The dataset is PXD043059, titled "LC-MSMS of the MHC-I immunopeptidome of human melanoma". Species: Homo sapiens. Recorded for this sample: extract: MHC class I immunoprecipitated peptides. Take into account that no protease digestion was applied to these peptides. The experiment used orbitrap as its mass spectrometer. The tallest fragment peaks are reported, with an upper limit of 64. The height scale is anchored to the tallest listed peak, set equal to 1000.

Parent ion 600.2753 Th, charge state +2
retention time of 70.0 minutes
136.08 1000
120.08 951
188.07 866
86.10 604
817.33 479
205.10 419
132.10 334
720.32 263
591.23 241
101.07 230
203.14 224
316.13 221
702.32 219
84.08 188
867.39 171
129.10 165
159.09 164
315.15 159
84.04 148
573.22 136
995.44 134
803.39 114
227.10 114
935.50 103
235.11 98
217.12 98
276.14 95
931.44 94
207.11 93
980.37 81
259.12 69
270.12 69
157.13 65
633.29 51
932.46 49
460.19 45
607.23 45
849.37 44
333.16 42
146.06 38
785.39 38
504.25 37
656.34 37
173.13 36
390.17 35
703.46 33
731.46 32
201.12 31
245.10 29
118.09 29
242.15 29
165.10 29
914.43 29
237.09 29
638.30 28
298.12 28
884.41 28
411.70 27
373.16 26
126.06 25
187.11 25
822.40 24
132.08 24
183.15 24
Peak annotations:
205.10 y1+
333.16 y2+
276.14 b2+
504.25 b4+
633.29 b5+
720.32 b6+
867.39 b7+
995.44 b8+
315.15 y2-H2O+
316.13 y2-NH3+
702.32 b6-H2O+
803.39 b7-CH4SO+
849.37 b7-H2O+
84.04 immonium E-H2O
84.08 immonium K-NH3
86.10 immonium L/I
101.07 immonium Q
120.08 immonium F
159.09 immonium W
Match: KM(ox)LDESFQW
Estimated probability: 0.99
Calculated monoisotopic mass: 1198.5329 Da | Explained intensity: 45% | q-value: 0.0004 | Source protein: Motile sperm domain-containing protein 2 (MOSPD2, Q8NHP6) | Location: 63-71 | Protein's organism: Homo sapiens | Neutral mass: 1198.536 Da | Residues the ladder does not order: K1-M2, L3-D4